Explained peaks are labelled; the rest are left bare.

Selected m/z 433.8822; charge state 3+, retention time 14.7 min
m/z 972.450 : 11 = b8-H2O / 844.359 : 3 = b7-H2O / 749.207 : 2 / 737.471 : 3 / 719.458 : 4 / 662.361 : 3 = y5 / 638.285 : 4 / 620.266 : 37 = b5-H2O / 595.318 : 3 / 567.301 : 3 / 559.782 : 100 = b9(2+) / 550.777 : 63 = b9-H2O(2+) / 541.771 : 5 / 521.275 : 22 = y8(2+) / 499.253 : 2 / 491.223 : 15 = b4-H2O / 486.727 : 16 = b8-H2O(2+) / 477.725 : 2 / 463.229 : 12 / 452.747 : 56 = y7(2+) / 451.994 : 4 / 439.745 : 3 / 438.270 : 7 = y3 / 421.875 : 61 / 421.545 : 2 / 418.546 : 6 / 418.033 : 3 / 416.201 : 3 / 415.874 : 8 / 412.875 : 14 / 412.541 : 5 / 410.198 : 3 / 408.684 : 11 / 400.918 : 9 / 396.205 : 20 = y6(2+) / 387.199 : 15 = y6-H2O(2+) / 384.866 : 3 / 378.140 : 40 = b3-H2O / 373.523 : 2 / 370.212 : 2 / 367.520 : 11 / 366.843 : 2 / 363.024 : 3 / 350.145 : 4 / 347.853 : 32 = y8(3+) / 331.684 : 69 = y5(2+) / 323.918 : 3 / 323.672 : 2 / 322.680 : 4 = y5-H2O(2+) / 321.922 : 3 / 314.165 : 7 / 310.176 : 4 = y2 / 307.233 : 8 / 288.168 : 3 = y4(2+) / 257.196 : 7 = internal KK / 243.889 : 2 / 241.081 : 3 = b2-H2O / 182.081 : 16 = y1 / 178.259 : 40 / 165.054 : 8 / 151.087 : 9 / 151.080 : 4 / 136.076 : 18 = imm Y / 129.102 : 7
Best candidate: EEHLESHKKY
Confidence: 99%
Mods: none
Calculated mass: 1298.6255 Da
Error: -0.6 ppm
Bonds covered: 8 of 9
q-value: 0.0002
From protein: PALM2-AKAP2 fusion protein (PALM2AKAP2, Q9Y2D5)
Residues: 487-496
Organism: Homo sapiens
Neutral mass: 1298.625 Da

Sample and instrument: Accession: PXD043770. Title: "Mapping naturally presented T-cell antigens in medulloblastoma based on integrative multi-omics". Material from Homo sapiens was analysed. Conditions of this sample: material: brain tumor tissue; clinical group: medulloblastoma; extract: HLA class I immunoprecipitation (W6/32). No digest: the peptides were measured without adding a protease. Recorded with CID fragmentation (instrument: Orbitrap Fusion Lumos).